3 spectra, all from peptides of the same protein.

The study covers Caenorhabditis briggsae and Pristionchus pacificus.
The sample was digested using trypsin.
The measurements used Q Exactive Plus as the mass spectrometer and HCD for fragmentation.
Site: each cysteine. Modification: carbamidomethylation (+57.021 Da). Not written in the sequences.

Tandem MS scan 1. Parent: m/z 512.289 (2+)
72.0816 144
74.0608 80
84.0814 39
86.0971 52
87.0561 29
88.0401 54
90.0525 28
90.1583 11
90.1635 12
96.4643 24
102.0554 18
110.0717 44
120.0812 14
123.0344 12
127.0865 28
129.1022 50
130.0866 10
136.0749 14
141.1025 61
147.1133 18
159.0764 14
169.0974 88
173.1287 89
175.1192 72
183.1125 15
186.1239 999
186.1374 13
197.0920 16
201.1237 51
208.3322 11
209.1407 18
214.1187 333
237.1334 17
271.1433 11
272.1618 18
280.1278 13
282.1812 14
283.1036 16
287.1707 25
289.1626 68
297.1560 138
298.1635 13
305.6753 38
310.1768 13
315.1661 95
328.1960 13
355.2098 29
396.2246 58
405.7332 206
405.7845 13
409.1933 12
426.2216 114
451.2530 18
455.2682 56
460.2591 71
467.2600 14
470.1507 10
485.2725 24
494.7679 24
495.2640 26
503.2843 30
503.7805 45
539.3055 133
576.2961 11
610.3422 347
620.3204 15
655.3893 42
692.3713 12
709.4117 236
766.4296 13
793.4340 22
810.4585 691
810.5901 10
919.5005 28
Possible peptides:
1. NVTVALHNR 99%
Matched peaks: 175.1192 is y1; 289.1626 is y2; 426.2216 is y3; 539.3055 is y4; 610.3422 is y5; 305.6753 is y5++; 709.4117 is y6; 355.2098 is y6++; 810.4585 is y7; 405.7332 is y7++; 455.2682 is y8++; 214.1187 is b2; 315.1661 is b3; 485.2725 is b5; 409.1933 is y3-NH3; 793.4340 is y7-NH3; 197.0920 is b2-NH3; 297.1560 is b3-H2O; 396.2246 is b4-H2O; 467.2600 is b5-H2O; 87.0561 is a1; 186.1239 is a2; 287.1707 is a3; 503.2843 is p-H2O++; 503.7805 is p-NH3++; 173.1287 is internal VT-CO; 183.1125 is internal VT-H2O; 201.1237 is internal VT; 272.1618 is internal TVA; 72.0816 is immonium V; 74.0608 is immonium T; 86.0971 is immonium L/I; 110.0717 is immonium H

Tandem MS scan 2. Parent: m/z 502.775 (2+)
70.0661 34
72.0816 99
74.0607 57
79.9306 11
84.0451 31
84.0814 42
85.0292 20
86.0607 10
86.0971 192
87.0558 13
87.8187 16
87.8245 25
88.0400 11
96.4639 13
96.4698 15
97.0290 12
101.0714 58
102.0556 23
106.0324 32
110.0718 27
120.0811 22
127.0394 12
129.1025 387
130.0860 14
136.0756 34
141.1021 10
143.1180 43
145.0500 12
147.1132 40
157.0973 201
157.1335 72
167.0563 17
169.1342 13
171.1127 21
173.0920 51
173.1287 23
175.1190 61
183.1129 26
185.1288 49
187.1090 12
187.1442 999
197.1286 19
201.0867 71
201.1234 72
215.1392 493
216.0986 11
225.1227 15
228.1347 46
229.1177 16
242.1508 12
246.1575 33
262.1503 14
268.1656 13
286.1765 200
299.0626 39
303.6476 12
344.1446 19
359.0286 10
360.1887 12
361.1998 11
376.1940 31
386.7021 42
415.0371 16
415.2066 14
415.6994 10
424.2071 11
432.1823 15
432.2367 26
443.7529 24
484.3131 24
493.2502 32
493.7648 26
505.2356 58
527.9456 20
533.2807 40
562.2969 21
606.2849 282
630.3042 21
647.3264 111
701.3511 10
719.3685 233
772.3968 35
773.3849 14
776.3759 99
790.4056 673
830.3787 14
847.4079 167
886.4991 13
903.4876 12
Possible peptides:
1. TLALTENSR 99%
Matched peaks: 175.1190 is y1; 262.1503 is y2; 376.1940 is y3; 505.2356 is y4; 606.2849 is y5; 303.6476 is y5++; 719.3685 is y6; 360.1887 is y6++; 790.4056 is y7; 903.4876 is y8; 215.1392 is b2; 286.1765 is b3; 701.3511 is y6-H2O; 772.3968 is y7-H2O; 773.3849 is y7-NH3; 386.7021 is y7-H2O++; 197.1286 is b2-H2O; 268.1656 is b3-H2O; 74.0607 is a1; 187.1442 is a2; 493.7648 is p-H2O++; 157.1335 is internal LA-CO; 185.1288 is internal LA; 84.0451 is immonium E-H2O; 86.0971 is immonium L/I; 87.0558 is immonium N; 102.0556 is immonium E
Probable second peptide in the scan: GVAENTWAR (2+, m/z 502.25): 157.0973 is b2; 228.1347 is b3; 246.1575 is y2; 432.2367 is y3; 533.2807 is y4; 647.3264 is y5; 847.4079 is y7

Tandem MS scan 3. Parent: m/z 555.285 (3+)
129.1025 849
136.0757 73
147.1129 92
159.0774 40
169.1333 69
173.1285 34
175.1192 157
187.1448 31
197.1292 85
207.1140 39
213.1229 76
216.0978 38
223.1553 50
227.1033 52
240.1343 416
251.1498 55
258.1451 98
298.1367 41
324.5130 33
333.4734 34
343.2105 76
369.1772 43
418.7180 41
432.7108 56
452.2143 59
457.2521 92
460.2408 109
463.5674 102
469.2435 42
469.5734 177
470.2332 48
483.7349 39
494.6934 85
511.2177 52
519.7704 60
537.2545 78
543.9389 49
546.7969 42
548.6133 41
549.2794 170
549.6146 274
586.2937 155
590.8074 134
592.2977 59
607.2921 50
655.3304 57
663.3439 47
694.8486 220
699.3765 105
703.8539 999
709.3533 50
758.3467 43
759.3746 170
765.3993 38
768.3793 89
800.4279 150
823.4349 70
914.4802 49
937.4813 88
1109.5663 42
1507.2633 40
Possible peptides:
1. KEPEAATHTIENPAR 99%
Matched peaks: 175.1192 is y1; 343.2105 is y3; 457.2521 is y4; 586.2937 is y5; 699.3765 is y6; 800.4279 is y7; 937.4813 is y8; 469.2435 is y8++; 519.7704 is y9++; 1109.5663 is y10; 590.8074 is y11++; 655.3304 is y12++; 703.8539 is y13++; 469.5734 is y13+++; 768.3793 is y14++; 258.1451 is b2; 432.7108 is b8++; 460.2408 is y8-H2O++; 694.8486 is y13-H2O++; 759.3746 is y14-H2O++; 240.1343 is b2-H2O; 709.3533 is b7-H2O; 549.2794 is p-H2O+++; 549.6146 is p-NH3+++; 227.1033 is internal EP; 369.1772 is internal PEAA

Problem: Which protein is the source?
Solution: RPN2_C domain-containing protein (WBGene00106961, A0A2A6D077, Pristionchus pacificus).

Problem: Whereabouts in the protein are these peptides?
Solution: NVTVALHNR (127-135), KEPEAATHTIENPAR (258-272), TLALTENSR (280-288).

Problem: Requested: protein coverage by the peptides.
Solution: Together they cover 33 out of 346 residues (10%).